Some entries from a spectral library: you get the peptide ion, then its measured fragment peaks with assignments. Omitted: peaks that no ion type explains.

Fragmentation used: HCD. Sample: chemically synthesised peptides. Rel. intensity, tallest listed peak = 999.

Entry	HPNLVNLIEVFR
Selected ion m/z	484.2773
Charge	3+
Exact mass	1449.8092
ProductMz,Int.,ion
110.071,123,H immonium
120.080,110,F immonium
175.119,246,y1
322.186,267,y2
421.257,277,y3
462.245,457,b4
550.297,999,y4
663.384,501,y5
675.361,787,b6
788.449,225,b7
P(correct): 99%